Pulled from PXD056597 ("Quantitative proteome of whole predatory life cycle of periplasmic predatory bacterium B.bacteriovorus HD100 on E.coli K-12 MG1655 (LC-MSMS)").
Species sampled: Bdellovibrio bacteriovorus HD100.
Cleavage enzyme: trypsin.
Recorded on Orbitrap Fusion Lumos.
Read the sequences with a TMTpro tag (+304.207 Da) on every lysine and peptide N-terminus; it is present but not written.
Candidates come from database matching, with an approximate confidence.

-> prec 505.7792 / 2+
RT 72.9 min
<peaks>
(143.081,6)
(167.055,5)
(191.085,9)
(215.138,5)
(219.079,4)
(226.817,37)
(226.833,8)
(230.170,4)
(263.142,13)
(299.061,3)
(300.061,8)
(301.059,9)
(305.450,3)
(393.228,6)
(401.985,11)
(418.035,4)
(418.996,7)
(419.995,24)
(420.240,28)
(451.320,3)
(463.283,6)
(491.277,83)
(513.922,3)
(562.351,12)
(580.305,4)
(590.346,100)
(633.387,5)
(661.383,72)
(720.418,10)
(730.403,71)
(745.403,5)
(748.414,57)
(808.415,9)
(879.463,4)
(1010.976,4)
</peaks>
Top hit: DAVASML
Probability correct: 0.50
Other contenders: DAVASMI [0.50]
Mass alone cannot separate the I and L versions.
Assignments (first sequence):
mz,ion
191.09,int. SM-CO
219.08,int. SM
263.14,y2
420.24,b1
463.28,a2
491.28,b2
562.35,a3
590.35,b3
633.39,a4
661.38,b4
720.42,a5
730.40,b5-H2O
748.41,b5